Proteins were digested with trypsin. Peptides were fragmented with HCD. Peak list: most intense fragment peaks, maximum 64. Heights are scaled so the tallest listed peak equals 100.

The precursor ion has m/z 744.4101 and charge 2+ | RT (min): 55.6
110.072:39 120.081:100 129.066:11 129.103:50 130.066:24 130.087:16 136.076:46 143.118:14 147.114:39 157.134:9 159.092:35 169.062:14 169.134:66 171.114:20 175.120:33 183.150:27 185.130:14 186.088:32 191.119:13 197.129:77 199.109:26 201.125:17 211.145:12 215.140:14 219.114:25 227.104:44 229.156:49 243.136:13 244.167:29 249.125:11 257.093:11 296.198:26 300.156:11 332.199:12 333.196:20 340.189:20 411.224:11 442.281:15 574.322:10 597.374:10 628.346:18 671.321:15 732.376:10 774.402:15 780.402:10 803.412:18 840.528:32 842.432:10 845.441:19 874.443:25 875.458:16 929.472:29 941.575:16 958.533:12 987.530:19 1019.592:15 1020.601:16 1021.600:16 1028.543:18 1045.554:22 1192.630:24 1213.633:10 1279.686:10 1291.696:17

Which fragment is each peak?
147.114 (y1 +K), 574.322 (y6), 774.402 (y8 +AE), 845.441 (y9 +A), 958.533 (y10 +L), 1045.554 (y11 +S), 1192.630 (y12 +F), 1291.696 (y13 +V), 197.129 (b2 +PV), 296.198 (b3 +V), 129.103 (y1-H2O), 130.087 (y1-NH3), 169.134 (a2), 120.081 (immonium F)

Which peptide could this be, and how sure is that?
PVVFSLAAEGEAGIK 99%

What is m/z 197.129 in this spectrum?
At m/z 197.129: b2, corresponding to the first 2 residues (PV), charge 1+.